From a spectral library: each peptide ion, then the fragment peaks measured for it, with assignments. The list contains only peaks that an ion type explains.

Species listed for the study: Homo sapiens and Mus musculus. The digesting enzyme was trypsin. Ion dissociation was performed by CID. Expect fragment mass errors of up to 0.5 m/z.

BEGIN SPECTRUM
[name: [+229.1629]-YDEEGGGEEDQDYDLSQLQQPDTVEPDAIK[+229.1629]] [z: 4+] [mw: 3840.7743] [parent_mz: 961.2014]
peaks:
376.06 / 20 [y1]; 386.74 / 37 [y5^2]
489.38 / 20 [y2]; 560.23 / 14 [y3]
657.35 / 36 [y10^2 or y4-18]; 766.23 / 11 [b4]
772.38 / 100 [y5]; 773.47 / 38 [y5 M+1]
777.20 / 16 [b12^2]; 785.25 / 9 [y12^2]
841.92 / 12 [y13^2]; 901.35 / 34 [y6]
902.25 / 14 [y6 M+1]; 949.29 / 10 [y15^2]
973.04 / 32 [b15^2]; 1016.66 / 15 [b16^2]
1066.28 / 11 [b8]; 1137.43 / 83 [b18^2]
1195.37 / 9 [b9]; 1201.40 / 9 [b19^2]
1256.08 / 8 [b20-18^2]; 1265.43 / 94 [b20^2]
1438.28 / 8 [b11]; 1462.35 / 19 [b24-18^2]
1470.94 / 22 [b24^2]; 1535.63 / 53 [b25^2]
END SPECTRUM
Probability correct: 99%

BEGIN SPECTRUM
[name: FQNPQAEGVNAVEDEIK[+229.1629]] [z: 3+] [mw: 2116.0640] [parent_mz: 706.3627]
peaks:
376.17 / 100 [y1]; 377.08 / 12 [y1 M+1]
390.04 / 6 [b3]; 431.71 / 6 [y5^2]
489.18 / 44 [y2]; 490.22 / 6 [y2 M+1]
573.78 / 15 [y8^2]; 579.09 / 13 [b11^2]
615.10 / 5 [b5]; 628.31 / 22 [b12^2]
651.96 / 20 [y10^2]; 686.10 / 14 [b6]
692.74 / 14 [b13^2]; 733.38 / 16 [y4]
750.45 / 9 [b14^2]; 751.83 / 5 [y12^2]
798.30 / 4 [b7-17]; 806.87 / 10 [y13-18^2]
814.61 / 41 [b15^2]; 815.29 / 70 [b7]
816.22 / 9 [b7 M+1]; 862.44 / 26 [y5]
863.28 / 7 [y5 M+1]; 871.21 / 69 [b16^2]
971.38 / 14 [b9]; 1085.36 / 6 [b10]
1156.43 / 6 [b11]; 1255.37 / 11 [b12]
1256.29 / 5 [b12 M+1]
END SPECTRUM
Probability correct: 99%

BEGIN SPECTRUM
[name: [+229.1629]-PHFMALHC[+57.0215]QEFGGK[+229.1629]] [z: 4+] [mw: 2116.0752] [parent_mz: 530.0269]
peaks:
306.04 / 8 [b3^2]; 319.46 / 8 [y4^2]
376.09 / 13 [y1]; 377.07 / 3 [y1 M+1]
433.17 / 26 [y2]; 434.08 / 5 [y2 M+1]
451.45 / 14 [b9^3]; 464.02 / 18 [b2 or b6^2]
490.41 / 82 [y3]; 494.38 / 100 [b10^3]
525.70 / 10 [prec-18^4]; 562.50 / 35 [b12^3]
612.35 / 6 [b8^2]; 637.28 / 19 [y4]
638.29 / 6 [y4 M+1]; 741.13 / 94 [b10^2]
814.57 / 24 [b11^2]
END SPECTRUM
Probability correct: 99%